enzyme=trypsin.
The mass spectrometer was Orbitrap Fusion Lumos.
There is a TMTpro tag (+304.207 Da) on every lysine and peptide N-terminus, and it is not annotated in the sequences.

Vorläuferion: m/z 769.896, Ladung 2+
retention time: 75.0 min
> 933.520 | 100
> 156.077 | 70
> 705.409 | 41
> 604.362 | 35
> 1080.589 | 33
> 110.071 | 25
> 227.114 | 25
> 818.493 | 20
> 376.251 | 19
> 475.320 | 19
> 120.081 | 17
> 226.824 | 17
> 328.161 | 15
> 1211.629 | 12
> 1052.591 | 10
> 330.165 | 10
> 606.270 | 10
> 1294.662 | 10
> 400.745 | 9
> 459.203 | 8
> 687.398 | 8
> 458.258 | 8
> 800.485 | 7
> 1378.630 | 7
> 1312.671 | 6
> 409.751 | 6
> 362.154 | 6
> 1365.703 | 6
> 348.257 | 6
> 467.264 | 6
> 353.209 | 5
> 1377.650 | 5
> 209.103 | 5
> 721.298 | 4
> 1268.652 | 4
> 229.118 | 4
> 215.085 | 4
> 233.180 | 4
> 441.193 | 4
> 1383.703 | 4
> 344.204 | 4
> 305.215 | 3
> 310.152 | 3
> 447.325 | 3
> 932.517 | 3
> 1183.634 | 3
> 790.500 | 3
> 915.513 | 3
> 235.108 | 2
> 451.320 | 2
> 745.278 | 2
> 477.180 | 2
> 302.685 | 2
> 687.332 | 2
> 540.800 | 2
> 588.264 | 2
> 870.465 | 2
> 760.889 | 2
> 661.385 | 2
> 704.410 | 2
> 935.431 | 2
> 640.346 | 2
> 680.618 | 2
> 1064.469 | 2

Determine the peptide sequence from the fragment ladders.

The precursor at m/z 769.896, charge 2+, has a neutral mass of 1537.777 Da.

With water plus a proton (19.018) as the starting point, the y ladder from the C-terminus reads:
y1 156.077: +137.059 = H
y2 227.114: +71.037 = A
y3 328.161: +101.047 = T
y4 459.203: +131.042 = M
y5 606.270: +147.067 = F
y6 721.298: +115.028 = D
y8 935.431: +214.133 = tentatively L/I + T, order unknown
y9 1064.469: +129.038 = E
What is left from the last y ion to MH+: 474.32 = tentatively A + V, or G + L/I, after taking off the terminal +304.21, order unknown

b-ion series, N-terminus onward, starting at 1.007 (a proton):
b1 376.251: +375.244 = A with the terminal +304.21
b2 475.320: +99.069 = V
b3 604.362: +129.042 = E
b4 705.409: +101.047 = T
b5 818.493: +113.084 = L/I
b6 933.520: +115.027 = D
b7 1080.589: +147.069 = F
b8 1211.629: +131.040 = M
b9 1312.671: +101.042 = T
b10 1383.703: +71.032 = A
Between the last b ion and the whole peptide (MH+ - H2O): 137.07 = H

Sequence matched: AVETIDFMTAH (theoretical mass 1537.777 Da). Note that the steps do not separate L from I.

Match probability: 0.99
Fragment assignments: b6 (933.520), y1 (156.077), b4 (705.409), b3 (604.362), b7 (1080.589), imm H (110.071), y2 (227.114), b5 (818.493), b1 (376.251), b2 (475.320), imm F (120.081), y3 (328.161), b8 (1211.629), a7 (1052.591), internal-VET (330.165), y5 (606.270), b9-H2O (1294.662), y4 (459.203), b4-H2O (687.398), b5-H2O (800.485), b9 (1312.671), b10-H2O (1365.703), a1 (348.257), y2-H2O (209.103), y6 (721.298), internal-VE (229.118), y4-H2O (441.193), b10 (1383.703), intact tag (305.215), y3-H2O (310.152), a2 (447.325), a8 (1183.634), a5 (790.500), b6-H2O (915.513), y5-H2O (588.264), precursor-H2O 2+ (760.889), y8 (935.431), y9 (1064.469)